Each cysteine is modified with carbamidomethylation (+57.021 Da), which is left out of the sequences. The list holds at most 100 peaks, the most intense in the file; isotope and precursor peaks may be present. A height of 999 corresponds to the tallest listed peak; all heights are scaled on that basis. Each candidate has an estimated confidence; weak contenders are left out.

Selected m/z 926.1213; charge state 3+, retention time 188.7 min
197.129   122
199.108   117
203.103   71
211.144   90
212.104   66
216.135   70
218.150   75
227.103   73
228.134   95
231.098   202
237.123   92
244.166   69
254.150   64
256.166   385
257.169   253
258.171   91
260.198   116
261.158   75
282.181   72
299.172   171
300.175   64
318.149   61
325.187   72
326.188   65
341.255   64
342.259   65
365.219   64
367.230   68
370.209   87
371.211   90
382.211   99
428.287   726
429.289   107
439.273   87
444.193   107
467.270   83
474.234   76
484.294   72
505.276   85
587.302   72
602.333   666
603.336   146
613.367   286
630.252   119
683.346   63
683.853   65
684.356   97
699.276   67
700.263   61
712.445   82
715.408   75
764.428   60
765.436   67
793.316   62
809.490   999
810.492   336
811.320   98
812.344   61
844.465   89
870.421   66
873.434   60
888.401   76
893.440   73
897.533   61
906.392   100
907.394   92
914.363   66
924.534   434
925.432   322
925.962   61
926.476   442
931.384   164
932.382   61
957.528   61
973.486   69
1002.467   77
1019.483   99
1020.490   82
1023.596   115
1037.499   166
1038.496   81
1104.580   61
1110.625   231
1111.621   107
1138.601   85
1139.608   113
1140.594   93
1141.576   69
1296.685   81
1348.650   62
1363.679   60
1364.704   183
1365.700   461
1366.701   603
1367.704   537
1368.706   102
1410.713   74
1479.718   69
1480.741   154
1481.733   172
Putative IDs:
1) TEFTQGM[Oxidation]ILPTMNGESVDPVGQPALK: near certain, 99%
Chemical formula: C120H194N30O41S2 | Theoretical neutral mass: 2775.3459 Da | Mass error: -1.4 ppm | Explained intensity: 34% | From protein: Activator of 90 kDa heat shock protein ATPase homolog 1 (AHSA1, O95433) | Protein positions: 157-182 | Observed mass: 2775.342 Da | Order not fixed by the main ion series: T1-E2, F3-M7, P10-M12, G14-E15, V17-D18, G21-Q22, P23-A24, L25-K26
Marked peaks: y2 (260.198), y4 (428.287), y6 (613.367), y7 (712.445), y8 (809.490), y10 (1023.596), y11 (1110.625), y13 (1296.685), y14 (1410.713), b2 (231.098), b7 (811.320), b9 (1037.499), b7-H2O (793.316), b8-H2O (906.392), b9-H2O (1019.483), b12-H2O (1348.650), a2 (203.103), int(PVG) (254.150), int(PAL) (282.181), int(GM[Oxidation]I) (318.149), int(PVGQ) (382.211), int(PTMN) (444.193), int(PTMNGE) (630.252), y4 M+1 (429.289), y8 M+1 (810.492), b8-H2O M+1 (907.394), b9-H2O M+1 (1020.490), b9 M+1 (1038.496), y11 M+1 (1111.621)

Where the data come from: The sample was prepared from Homo sapiens. Enzymatic digestion was performed using trypsin. Fragmentation was done with HCD.